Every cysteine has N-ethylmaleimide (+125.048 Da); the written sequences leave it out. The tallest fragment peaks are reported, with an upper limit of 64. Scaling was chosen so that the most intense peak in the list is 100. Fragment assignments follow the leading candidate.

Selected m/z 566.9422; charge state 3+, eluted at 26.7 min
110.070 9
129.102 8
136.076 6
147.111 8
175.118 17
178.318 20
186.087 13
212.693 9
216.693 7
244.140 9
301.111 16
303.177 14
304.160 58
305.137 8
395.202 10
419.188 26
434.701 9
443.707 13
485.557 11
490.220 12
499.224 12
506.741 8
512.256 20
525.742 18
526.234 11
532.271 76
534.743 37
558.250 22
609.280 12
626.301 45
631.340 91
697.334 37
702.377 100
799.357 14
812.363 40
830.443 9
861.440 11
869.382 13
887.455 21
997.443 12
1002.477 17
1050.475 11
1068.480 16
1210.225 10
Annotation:
y1 +R	175.118
y2 +E	304.160
y3 +D	419.188
y4 +L	532.271
y5 +V	631.340
y6 +A	702.377
y8 +GQ	887.455
y9 +D	1002.477
b2 +RS	244.140
b5 +PGN	512.256
b7 +GG	626.301
b8 +A	697.334
b9 +D	812.363
b10 +G	869.382
b11 +Q	997.443
b11²⁺	499.224
b12 +A	1068.480
b12²⁺	534.743
b7-NH3²⁺	305.137
b11-H2O²⁺	490.220
b12-H2O	1050.475
b12-H2O²⁺	525.742
b12-NH3²⁺	526.234
int. GQ	186.087
int. DGQ	301.111
Call: RSPGNGGADGQAVLDER
Posterior probability: 0.99
PTMs: none | Intensity explained: 78% | Bond coverage: 12 of 16 | Neutral mass: 1697.805 Da

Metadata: Species in the dataset: Yarrowia lipolytica and Rhodotorula toruloides. Sample conditions: strain: IFO0880; material: cells; method: label-free data-dependent acquisition, Orbitrap Fusion Lumos. Proteolytic enzyme: trypsin. Tandem mass spectra were obtained by HCD.